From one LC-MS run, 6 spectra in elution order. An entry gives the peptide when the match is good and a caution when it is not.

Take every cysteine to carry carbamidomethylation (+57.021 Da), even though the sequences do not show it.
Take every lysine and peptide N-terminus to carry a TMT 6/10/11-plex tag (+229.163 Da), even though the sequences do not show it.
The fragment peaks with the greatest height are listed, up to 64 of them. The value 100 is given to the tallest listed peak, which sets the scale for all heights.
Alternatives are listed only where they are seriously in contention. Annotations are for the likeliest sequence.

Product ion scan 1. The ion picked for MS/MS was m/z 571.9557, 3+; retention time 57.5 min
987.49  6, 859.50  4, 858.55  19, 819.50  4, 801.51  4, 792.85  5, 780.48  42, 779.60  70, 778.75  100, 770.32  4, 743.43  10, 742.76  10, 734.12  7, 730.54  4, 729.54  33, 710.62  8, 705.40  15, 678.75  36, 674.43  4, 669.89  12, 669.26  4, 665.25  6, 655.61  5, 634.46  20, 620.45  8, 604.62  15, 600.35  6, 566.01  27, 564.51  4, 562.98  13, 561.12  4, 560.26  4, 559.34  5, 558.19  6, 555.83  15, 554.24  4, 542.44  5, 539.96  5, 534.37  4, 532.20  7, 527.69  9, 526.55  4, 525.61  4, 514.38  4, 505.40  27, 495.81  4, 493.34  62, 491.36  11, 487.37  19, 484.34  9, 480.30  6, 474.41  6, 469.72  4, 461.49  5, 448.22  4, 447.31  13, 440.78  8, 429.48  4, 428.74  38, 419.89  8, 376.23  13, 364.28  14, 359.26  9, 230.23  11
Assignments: 376.23 -> y1, 447.31 -> y2, 364.28 -> y4 2+, 428.74 -> y5 2+, 493.34 -> y6 2+, 678.75 -> y9 2+, 359.26 -> b1, 487.37 -> b2, 600.35 -> b3, 729.54 -> b4, 858.55 -> b5, 987.49 -> b6, 634.46 -> b8 2+, 484.34 -> y6-H2O 2+, 566.01 -> p-H2O 3+, 448.22 -> y2 isotope, 730.54 -> b4 isotope, 859.50 -> b5 isotope
Call: EQLEEEEEAK and a sodium ion in place of a proton (+21.982 Da), position not fixed by the fragments
Estimated probability: 90%

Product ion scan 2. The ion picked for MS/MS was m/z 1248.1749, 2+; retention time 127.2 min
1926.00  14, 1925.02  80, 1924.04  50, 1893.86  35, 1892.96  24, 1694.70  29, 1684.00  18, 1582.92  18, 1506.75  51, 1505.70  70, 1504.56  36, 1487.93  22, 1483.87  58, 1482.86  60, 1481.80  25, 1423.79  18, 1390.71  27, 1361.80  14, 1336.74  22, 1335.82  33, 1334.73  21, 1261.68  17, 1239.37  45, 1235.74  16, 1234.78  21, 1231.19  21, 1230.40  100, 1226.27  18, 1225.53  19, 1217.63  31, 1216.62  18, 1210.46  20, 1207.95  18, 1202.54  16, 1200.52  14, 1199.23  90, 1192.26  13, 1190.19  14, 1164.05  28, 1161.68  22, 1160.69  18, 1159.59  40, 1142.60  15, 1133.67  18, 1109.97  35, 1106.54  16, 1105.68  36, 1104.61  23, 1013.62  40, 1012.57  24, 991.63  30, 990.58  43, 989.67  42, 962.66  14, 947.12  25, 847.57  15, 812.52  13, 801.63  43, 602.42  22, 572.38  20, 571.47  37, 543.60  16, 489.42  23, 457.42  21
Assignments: 489.42 -> y2, 602.42 -> y3, 990.58 -> y6, 1105.68 -> y7, 1234.78 -> y8, 1335.82 -> y9, 1482.86 -> y10, 1924.04 -> y15, 962.66 -> y15 2+, 457.42 -> b2, 571.47 -> b3, 812.52 -> b6, 1012.57 -> b8, 1159.59 -> b9, 1504.56 -> b12, 1892.96 -> b15, 1216.62 -> y8-H2O, 1142.60 -> b9-NH3, 1361.80 -> a11, 991.63 -> y6 isotope, 1106.54 -> y7 isotope, 1160.69 -> b9 isotope, 1235.74 -> y8 isotope, 1336.74 -> y9 isotope, 1483.87 -> y10 isotope
Call: LNNPGSTVFTEDCN(+0.98)ILLK selected as M+1
Estimated probability: 55%
Next best: LNN(+0.98)PGSTVFTEDCNILLK selected as M+1 (confidence 15%); LN(+0.98)NPGSTVFTEDCNILLK selected as M+1 (confidence 5%); LNNPGSTVFTEDCNILLK selected as M+2 (confidence 5%)

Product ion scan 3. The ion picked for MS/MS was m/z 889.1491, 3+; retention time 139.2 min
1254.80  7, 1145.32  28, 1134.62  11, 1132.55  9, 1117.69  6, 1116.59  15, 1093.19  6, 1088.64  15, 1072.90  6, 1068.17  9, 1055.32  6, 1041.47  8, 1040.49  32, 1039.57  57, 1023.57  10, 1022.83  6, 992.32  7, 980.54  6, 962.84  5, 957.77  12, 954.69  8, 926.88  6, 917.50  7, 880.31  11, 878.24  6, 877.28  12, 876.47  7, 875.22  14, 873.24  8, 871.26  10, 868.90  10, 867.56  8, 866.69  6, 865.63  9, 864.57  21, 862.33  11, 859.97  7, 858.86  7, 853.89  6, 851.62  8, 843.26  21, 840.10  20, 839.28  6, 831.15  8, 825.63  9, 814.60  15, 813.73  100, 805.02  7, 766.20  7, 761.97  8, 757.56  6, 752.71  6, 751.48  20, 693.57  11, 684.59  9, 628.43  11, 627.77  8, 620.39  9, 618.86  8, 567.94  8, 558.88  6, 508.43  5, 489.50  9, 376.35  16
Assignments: 376.35 -> y1, 489.50 -> y2, 620.39 -> y3, 751.48 -> y4, 864.57 -> y5, 1134.62 -> y8, 567.94 -> y8 2+, 813.73 -> y13 2+, 954.69 -> y16 2+, 1039.57 -> b8, 851.62 -> b15 2+, 957.77 -> b17 2+, 1088.64 -> b19 2+, 1145.32 -> b20 2+, 865.63 -> y5 isotope, 1040.49 -> b8 isotope
Call: EGLPMGPQPPPEANGVIMMLK selected as M+1
Estimated probability: 99%
Formula: C113[13C]8H200N26[15N]2O32S3

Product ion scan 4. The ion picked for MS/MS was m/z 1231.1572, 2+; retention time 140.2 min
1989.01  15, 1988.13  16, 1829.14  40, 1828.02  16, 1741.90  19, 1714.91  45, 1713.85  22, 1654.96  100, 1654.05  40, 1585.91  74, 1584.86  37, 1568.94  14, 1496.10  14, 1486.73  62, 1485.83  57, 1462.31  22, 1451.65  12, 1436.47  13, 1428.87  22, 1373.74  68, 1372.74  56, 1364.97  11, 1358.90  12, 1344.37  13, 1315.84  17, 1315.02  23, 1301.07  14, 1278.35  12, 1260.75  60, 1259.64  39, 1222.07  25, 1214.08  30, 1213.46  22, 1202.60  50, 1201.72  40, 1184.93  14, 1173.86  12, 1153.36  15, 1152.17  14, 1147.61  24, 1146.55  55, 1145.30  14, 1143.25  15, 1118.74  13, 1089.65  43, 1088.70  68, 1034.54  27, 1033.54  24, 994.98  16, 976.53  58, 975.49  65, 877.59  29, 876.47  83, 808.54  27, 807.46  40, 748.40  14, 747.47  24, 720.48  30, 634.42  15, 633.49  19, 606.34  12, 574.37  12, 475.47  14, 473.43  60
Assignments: 473.43 -> y2, 633.49 -> y3, 747.47 -> y4, 876.47 -> y5, 975.49 -> y6, 1088.70 -> y7, 1201.72 -> y8, 1654.05 -> y12, 475.47 -> b3, 606.34 -> b4, 720.48 -> b5, 807.46 -> b6, 1033.54 -> b8, 1146.55 -> b9, 1259.64 -> b10, 1372.74 -> b11, 1485.83 -> b12, 1584.86 -> b13, 1713.85 -> b14, 1828.02 -> b15, 1988.13 -> b16, 748.40 -> y4 isotope, 877.59 -> y5 isotope, 1089.65 -> y7 isotope, 1147.61 -> b9 isotope, 1486.73 -> b12 isotope, 1989.01 -> b16 isotope
Call: GMGMNSPELLLLVENCPK selected as M+1
Estimated probability: 85%
Next best: GMGMNSPELLLLVEN(+0.98)CPK (confidence 10%)
Formula: C101[13C]8H184N24[15N]2O31S3

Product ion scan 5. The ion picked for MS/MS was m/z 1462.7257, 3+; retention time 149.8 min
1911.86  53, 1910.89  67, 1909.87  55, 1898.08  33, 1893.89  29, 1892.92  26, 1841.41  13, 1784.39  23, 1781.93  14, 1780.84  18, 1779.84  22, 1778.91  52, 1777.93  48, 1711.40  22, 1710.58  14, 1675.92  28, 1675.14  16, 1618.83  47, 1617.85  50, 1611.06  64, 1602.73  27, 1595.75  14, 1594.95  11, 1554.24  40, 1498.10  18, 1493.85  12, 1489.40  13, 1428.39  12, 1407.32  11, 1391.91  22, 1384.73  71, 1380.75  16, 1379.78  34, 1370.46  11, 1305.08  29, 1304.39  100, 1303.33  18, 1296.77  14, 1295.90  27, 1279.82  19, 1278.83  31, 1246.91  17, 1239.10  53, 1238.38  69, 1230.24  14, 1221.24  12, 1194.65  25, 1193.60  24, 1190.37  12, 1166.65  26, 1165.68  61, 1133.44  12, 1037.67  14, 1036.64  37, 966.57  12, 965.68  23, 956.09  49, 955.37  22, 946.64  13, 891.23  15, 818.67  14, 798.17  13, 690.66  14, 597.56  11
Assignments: 965.68 -> y6, 1036.64 -> y7, 1165.68 -> y8, 1278.83 -> y9, 1391.91 -> y10, 1617.85 -> y12, 1777.93 -> y13, 1238.38 -> y19 2+, 1193.60 -> b6, 597.56 -> b6 2+, 1379.78 -> b8, 690.66 -> b8 2+, 1595.75 -> b10, 956.09 -> b12 2+, 1133.44 -> b15 2+, 1304.39 -> b18 2+, 1384.73 -> b19 2+, 1498.10 -> b21 2+, 1554.24 -> b22 2+, 1611.06 -> b23 2+, 1784.39 -> b26 2+, 1898.08 -> b28 2+, 1892.92 -> y14 or b12-H2O, 966.57 -> y6 isotope, 1037.67 -> y7 isotope, 1166.65 -> y8 isotope, 1279.82 -> y9 isotope, 1380.75 -> b8 isotope, 1618.83 -> y12 isotope, 1778.91 -> y13 isotope
Call: WKGFTDADN(+0.98)TWEPEENLDCPELIEAFLNSQK selected as M+1
Estimated probability: 75%
Next best: WKGFTDADNTWEPEEN(+0.98)LDCPELIEAFLNSQK selected as M+1 (confidence 15%)

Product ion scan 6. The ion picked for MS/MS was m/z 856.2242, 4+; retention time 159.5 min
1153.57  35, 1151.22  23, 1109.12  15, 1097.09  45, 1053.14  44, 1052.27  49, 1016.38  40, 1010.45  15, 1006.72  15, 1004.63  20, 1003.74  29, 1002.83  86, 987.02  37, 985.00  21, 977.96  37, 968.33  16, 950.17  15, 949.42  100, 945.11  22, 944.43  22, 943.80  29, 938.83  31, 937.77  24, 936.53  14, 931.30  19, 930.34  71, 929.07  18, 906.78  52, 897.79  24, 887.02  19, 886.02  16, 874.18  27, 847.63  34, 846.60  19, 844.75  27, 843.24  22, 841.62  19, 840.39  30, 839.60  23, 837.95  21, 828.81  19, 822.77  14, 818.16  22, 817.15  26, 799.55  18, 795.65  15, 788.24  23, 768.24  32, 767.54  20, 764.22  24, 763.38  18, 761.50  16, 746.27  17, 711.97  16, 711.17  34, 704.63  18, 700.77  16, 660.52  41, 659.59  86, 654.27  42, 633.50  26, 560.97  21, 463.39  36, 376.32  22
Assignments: 376.32 -> y1, 560.97 -> y5 2+, 711.17 -> y7 2+, 767.54 -> y8 2+, 817.15 -> y9 2+, 874.18 -> y10 2+, 1002.83 -> y12 2+, 1052.27 -> y13 2+, 1109.12 -> y14 2+, 763.38 -> y4 or b5
Call: DFLTGVLDNLVEQNVLNWKEEEK selected as M+2
Estimated probability: 90%
Formula: C146[13C]12H250N33[15N]3O47

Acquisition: Sample: Homo sapiens. Proteins were proteolysed with trypsin. Recorded with CID fragmentation (instrument: Orbitrap Fusion Lumos). The fragment scans are low resolution (about ±0.5 m/z).